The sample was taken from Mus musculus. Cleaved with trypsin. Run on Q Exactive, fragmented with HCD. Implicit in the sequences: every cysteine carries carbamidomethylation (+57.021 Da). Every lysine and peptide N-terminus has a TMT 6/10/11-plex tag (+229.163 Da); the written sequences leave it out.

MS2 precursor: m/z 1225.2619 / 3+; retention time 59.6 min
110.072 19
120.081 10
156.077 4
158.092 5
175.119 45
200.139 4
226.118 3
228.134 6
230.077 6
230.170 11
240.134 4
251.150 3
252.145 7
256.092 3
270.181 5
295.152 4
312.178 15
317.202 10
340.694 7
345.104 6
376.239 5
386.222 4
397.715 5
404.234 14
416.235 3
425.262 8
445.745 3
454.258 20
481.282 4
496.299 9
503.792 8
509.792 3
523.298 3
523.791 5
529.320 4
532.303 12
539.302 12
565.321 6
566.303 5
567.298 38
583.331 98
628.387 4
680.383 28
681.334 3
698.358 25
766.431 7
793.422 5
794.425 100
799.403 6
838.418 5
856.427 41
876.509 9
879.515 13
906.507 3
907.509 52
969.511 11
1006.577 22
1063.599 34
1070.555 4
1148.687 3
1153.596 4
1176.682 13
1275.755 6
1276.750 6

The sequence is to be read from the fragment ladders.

At charge 3+, a precursor m/z of 1225.2619 gives a neutral mass of 3672.764 Da.

y-ion series, C-terminus onward, starting at 19.018 (water plus a proton):
y1 175.119: +156.101 = R
y2 312.178: +137.059 = H
y3 425.262: +113.084 = L/I
y4 496.299: +71.037 = A
y5 583.331: +87.032 = S
y6 698.358: +115.027 = D
y7 799.403: +101.045 = T
y8 856.427: +57.024 = G
y9 969.511: +113.084 = L/I
y10 1070.555: +101.044 = T
Last y -> MH+ (whole peptide): 2603.22 = residues not identified by this step

Here is the b series, read from the N-terminus and starting from a proton (1.007):
b1 317.202: +316.195 = S with the terminal +229.16
b2 404.234: +87.032 = S
b3 567.298: +163.064 = Y
b4 680.383: +113.085 = L/I
b5 794.425: +114.042 = N
b6 907.509: +113.084 = L/I
b7 1006.577: +99.068 = V
b8 1063.599: +57.022 = G
b9 1176.682: +113.083 = L/I
b10 1275.755: +99.073 = V

From b 1275.755, y 1070.555 and the neutral mass: 1328.47 = residues not identified by this step

Sequence with mass gaps: SSYLNLVGLV<1328.47>TLGTDSALHR. Leu and Ile weigh the same, so both are written L.

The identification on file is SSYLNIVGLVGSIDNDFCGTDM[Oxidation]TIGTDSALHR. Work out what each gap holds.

1328.47 = GSIDNDFC[Carbamidomethyl]GTDM[Oxidation] (calculated 1328.465)
Peptide mass: 3672.760 Da (calculated).

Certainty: 99%
Ion assignments: y1 175.119, y2 312.178, y3 425.262, y4 496.299, y5 583.331, y6 698.358, y7 799.403, y8 856.427, y9 969.511, y10 1070.555, b1 317.202, b2 404.234, b3 567.298, b4 680.383, b5 794.425, b6 907.509, b7 1006.577, b8 1063.599, b9 1176.682, b10 1275.755, y1-17 158.092, y2-17 295.152, y5-18 565.321, y5-17 566.303, y6-17 681.334, y8-18 838.418, y11-64 1153.596, b2-18 386.222, a2 376.239, a3 539.302, a5 766.431, a6 879.515, a9 1148.687, internal-LN-28 200.139, internal-LN 228.134, internal-DN 230.077, internal-LH 251.150, internal-IVG 270.181, internal-DND 345.104, imm H 110.072, imm F 120.081, tag ion 230.170, b10+i 1276.750